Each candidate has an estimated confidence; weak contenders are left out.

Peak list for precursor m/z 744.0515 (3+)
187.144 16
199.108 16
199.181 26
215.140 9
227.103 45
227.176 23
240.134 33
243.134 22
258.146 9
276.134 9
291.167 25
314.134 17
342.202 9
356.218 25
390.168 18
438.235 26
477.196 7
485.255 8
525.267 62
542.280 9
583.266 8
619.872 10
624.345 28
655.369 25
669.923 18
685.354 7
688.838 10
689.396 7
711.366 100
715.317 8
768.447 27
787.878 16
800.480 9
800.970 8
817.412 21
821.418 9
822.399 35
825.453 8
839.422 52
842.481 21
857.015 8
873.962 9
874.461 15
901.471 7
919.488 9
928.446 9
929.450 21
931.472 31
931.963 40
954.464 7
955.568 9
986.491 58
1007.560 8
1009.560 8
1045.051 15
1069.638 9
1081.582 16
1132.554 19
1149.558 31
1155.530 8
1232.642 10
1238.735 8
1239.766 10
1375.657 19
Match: ILELEGISPEYFQSVSFSGK
Conf.: confident
Could also be: none in contention
Modifications: none
Formula: C103H156N22O33
Precursor error: +5.4 ppm
Explained intensity: 65%
Backbone bonds with an ion: 13 of 19
Source protein: MAP3K12-binding inhibitory protein 1 (MBIP, Q9NS73)
Residues whose order the peaks leave open: L4-G6, P9-E10, S18-K20
Peak labels: 199.11 [internal PE-CO], 199.18 [a2], 215.14 [internal LE-CO], 227.10 [internal PE], 227.18 [b2], 240.13 [internal GIS-H2O], 243.13 [internal LE], 258.15 [internal GIS], 276.13 [internal FQ], 291.17 [y3], 314.13 [internal SPE], 356.22 [b3], 390.17 [internal PEY], 438.24 [y4], 477.20 [internal SPEY], 525.27 [y5], 624.35 [y6], 655.37 [b6], 711.37 [y7], 768.45 [b7], 821.42 [y8-H2O], 822.40 [y8-NH3], 839.42 [y8], 929.45 [y17-NH3 2+], 986.49 [y9], 1081.58 [b10], 1149.56 [y10], 1375.66 [y12]

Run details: Species sampled: Homo sapiens. Recorded for this sample: strain: U2OS; treatment: untreated; time: 0 h; extract: His10-SUMO-2 conjugate purification (denaturing). The peptides come from proteins digested with trypsin. Fragmentation type: HCD.